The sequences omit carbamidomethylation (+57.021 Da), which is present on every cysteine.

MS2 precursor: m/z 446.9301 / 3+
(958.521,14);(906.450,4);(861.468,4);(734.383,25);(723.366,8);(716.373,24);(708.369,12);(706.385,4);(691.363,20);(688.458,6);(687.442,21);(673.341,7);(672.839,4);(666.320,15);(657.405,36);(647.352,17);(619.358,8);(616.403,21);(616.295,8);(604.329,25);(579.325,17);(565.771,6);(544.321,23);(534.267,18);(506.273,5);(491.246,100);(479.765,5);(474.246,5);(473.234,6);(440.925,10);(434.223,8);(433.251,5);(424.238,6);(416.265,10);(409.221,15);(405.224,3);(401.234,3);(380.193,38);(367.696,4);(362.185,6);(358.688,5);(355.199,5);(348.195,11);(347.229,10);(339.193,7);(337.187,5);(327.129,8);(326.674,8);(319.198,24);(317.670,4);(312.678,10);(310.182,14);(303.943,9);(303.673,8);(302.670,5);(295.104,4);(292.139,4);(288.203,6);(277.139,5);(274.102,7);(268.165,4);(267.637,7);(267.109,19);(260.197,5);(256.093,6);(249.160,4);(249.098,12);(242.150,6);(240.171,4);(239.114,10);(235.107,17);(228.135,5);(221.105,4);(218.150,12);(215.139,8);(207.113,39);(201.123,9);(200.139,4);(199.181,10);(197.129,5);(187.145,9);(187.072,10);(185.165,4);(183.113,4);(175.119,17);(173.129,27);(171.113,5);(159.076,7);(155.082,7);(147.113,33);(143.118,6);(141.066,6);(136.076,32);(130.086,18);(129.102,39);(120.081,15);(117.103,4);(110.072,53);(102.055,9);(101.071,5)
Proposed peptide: HTGKEVAGLVSLK - confident
PTMs: none
Elemental formula: C59H103N17O18
Explained intensity: 21%
Bonds covered: 7 of 12
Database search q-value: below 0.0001
Source protein: Large ribosomal subunit protein uL11m (Mrpl11, Q9CQF0)
Position in protein: 103-115
Protein's organism: Mus musculus
Observed mass: 1337.768 Da
Residues the ladder does not order: H1-T2, G3-E5, G8-V10
Peak identities: immonium E (102.055); immonium H (110.072); y1-H2O (129.102); y1-NH3 (130.086); y1 (147.113); y4-NH3 2+ (215.139); b2-H2O (221.105); b2 (239.114); y2 (260.197); b5 2+ (277.139); b6-H2O 2+ (317.670); b6 2+ (326.674); y3 (347.229); precursor-H2O 3+ (440.925); y6 (616.403); y7 (687.442)
Likely interfering peptide: IEHPGLSIGDTAK, charge 3, m/z 446.57; its peaks: y2 (218.150); y3 (319.198); b3 (380.193); y4 (434.223); y5 (491.246); b5 (534.267); y6 (604.329); b6 (647.352); y7 (691.363); b7 (734.383); y9 (861.468); y10 (958.521)

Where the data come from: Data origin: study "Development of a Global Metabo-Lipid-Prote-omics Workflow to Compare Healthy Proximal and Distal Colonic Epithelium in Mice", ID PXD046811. organism=Mus musculus. Sample conditions: genotype: wild type; health: healthy. The digest was prepared with trypsin. MS instrument: Q Exactive HF-X | fragmentation: HCD.